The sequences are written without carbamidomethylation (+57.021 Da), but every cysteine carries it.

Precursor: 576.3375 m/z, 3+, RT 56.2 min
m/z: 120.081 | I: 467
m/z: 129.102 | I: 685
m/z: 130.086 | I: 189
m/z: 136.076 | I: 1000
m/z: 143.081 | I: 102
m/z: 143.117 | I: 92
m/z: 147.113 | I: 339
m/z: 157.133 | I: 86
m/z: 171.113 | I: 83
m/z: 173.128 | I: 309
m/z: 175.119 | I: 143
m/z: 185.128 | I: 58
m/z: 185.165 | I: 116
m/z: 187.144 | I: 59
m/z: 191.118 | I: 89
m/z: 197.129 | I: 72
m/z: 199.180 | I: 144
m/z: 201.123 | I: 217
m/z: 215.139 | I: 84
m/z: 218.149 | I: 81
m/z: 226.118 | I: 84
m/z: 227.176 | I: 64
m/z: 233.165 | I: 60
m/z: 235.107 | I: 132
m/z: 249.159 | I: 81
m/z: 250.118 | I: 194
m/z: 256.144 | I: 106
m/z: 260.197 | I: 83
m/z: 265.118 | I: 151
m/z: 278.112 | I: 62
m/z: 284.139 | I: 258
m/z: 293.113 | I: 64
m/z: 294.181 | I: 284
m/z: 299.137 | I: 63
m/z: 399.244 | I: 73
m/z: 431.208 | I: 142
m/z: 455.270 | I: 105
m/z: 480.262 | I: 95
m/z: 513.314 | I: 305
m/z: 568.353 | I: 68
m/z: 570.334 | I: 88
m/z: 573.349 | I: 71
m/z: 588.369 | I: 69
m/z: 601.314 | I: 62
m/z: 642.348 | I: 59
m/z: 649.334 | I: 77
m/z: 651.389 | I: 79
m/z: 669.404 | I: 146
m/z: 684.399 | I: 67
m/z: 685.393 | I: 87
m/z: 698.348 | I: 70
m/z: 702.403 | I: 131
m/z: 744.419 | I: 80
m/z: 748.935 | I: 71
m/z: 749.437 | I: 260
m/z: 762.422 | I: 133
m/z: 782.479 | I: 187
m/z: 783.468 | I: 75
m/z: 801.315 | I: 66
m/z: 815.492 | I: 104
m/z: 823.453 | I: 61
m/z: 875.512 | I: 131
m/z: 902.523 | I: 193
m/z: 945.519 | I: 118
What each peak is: 129.102 y1-H2O+, 130.086 y1-NH3+, 143.081 b2+, 147.113 y1+, 201.123 y2-NH3+, 218.149 y2+, 399.244 y7-H2O++, 570.334 p-H2O+++, 573.349 y5+, 642.348 b12++, 684.399 y6-H2O+, 685.393 y12++, 702.403 y6+, 749.437 y13++, 815.492 y7+, 902.523 y8+
Assignment: AASKKEPLSLEELLAK
Certainty: very strong, 99%
Error: +1.7 ppm
Share of listed intensity explained: 29%
Backbone bonds with an ion: 10 of 15
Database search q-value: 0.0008
Protein: Probable ATP-dependent RNA helicase DDX23 (100117972, A0A7M7LLK9)
Organism: Nasonia vitripennis
Precursor neutral mass: 1725.991 Da
Probable co-eluting peptide: RGQLLTLYGHSLQLK [z=3] - 260.197 y2+, 455.270 b4+, 568.353 b5+, 588.369 y5+, 669.404 b6+, 945.519 y8+

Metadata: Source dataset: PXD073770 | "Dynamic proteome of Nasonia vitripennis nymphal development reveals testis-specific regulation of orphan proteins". The specimen is from Nasonia vitripennis. The peptides result from digestion with trypsin. Instrument for these spectra: Q Exactive HF.